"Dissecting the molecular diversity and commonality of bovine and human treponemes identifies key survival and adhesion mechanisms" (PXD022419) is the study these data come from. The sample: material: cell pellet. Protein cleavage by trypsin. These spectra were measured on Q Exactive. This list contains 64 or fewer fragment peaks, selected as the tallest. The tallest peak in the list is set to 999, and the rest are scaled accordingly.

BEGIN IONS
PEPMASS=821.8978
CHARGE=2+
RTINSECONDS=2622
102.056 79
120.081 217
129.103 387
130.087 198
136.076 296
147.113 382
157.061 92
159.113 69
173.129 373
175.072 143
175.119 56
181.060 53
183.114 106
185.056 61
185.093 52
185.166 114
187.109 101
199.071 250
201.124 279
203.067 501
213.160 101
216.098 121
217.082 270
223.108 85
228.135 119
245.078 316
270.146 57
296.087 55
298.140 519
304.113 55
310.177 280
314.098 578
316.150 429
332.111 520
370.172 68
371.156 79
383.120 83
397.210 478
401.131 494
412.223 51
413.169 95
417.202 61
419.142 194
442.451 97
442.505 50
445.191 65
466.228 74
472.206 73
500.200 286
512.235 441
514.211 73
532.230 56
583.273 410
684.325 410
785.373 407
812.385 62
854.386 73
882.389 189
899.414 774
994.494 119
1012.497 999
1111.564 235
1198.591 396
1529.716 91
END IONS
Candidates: {"ISDESVLNTTADSYK": "secure, 99%"}
Formula: C69H111N17O29
Calculated monoisotopic mass: 1641.7734 Da
Precursor error: +4.7 ppm
Bond coverage: 14 of 14
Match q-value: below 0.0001
Precursor neutral mass: 1641.781 Da
Assignments: 102.056 [imm E], 129.103 [y1-H2O], 130.087 [y1-NH3], 136.076 [imm Y], 147.113 [y1], 159.113 [int. SV-CO], 173.129 [a2], 175.072 [int. SD-CO], 183.114 [b2-H2O], 185.056 [int. SD-H2O], 185.166 [int. VL-CO], 187.109 [int. SV], 199.071 [int. ES-H2O], 201.124 [b2], 203.067 [int. SD], 213.160 [int. VL], 216.098 [int. NT], 217.082 [int. ES], 228.135 [int. LN], 245.078 [int. DE], 298.140 [b3-H2O], 310.177 [y2], 314.098 [int. SDE-H2O], 316.150 [b3], 332.111 [int. SDE], 397.210 [y3], 417.202 [a4], 419.142 [int. SDES], 445.191 [b4], 512.235 [y4], 514.211 [b5-H2O], 532.230 [b5], 583.273 [y5], 684.325 [y6], 785.373 [y7], 882.389 [y8-NH3], 899.414 [y8], 994.494 [y9-H2O], 1012.497 [y9], 1111.564 [y10], 1198.591 [y11], 1529.716 [y14]